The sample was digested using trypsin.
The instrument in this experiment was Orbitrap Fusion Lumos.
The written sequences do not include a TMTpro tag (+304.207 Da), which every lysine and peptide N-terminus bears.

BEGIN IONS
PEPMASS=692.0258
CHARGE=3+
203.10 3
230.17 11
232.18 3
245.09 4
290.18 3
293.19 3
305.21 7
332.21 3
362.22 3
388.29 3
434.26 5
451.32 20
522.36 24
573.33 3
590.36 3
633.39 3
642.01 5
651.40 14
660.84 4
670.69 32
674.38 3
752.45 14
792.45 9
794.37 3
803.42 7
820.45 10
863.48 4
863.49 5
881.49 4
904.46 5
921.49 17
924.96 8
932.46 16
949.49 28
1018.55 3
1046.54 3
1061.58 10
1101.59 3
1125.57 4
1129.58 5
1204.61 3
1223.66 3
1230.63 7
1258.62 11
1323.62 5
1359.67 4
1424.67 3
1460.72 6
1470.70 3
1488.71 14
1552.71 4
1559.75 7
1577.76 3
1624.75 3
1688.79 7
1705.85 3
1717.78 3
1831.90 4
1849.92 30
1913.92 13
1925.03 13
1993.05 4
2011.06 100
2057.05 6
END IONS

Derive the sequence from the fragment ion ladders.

The precursor's neutral mass is 2073.056 Da, given m/z 692.0258 and charge 3+.

From the C-terminus, the y series, with water plus one proton (19.018) as its origin:
y1 451.32: +432.30 = K(+304.21)
y2 522.36: +71.04 = A
y3 651.40: +129.04 = E
y4 752.45: +101.05 = T
y5 881.49: +129.04 = E
y7 1125.57: +244.08 = a gap (could be D + E, or M(+15.99) + P, in either order)
Remaining mass between the last y ion and MH+: 948.49 = a gap of unknown composition

b ladder (N-terminus first), start = proton (1.007):
b1 434.26: +433.25 = E with the terminal +304.21
b2 590.36: +156.10 = R
b4 820.45: +230.09 = a gap (could be E + T, or M + V, in either order)
b5 949.49: +129.04 = E
b6 1046.54: +97.05 = P
b? 1552.71: +506.17 = a gap of unknown composition
Interval from the last b ion to the full peptide (MH+ less H2O): 503.34 = a gap (could be A + K(+304.21), in either order)

The complement of y 881.49 lies 147.04 from b 1046.54: M(+15.99)

Reading, N- to C-terminus: ER<230.09>EPM(+15.99)ETEAK (unresolved stretches are given as masses).

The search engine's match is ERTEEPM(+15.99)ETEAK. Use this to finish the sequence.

The gap of 230.09 is TE, calculated 230.090.
The whole peptide comes to 2073.055 Da, against 2073.056 measured.

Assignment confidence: 99%
Assigned peaks:
  305.21 intact tag
  434.26 b(1)+
  451.32 y(1)+
  522.36 y(2)+
  573.33 b(2)-NH3+
  590.36 b(2)+
  633.39 y(3)-H2O+
  651.40 y(3)+
  670.69 precursor-CH4SO+++
  674.38 b(3)-NH3+
  752.45 y(4)+
  792.45 a(4)+
  803.42 b(4)-NH3+
  820.45 b(4)+
  863.48 y(5)-H2O+
  881.49 y(5)+
  921.49 a(5)+
  932.46 b(5)-NH3+
  949.49 b(5)+
  1018.55 a(6)+
  1046.54 b(6)+
  1061.58 y(7)-CH4SO+
  1125.57 y(7)+
  1129.58 b(7)-CH4SO+
  1258.62 b(8)-CH4SO+
  1359.67 b(9)-CH4SO+
  1488.71 b(10)-CH4SO+
  1552.71 b(10)+
  1559.75 b(11)-CH4SO+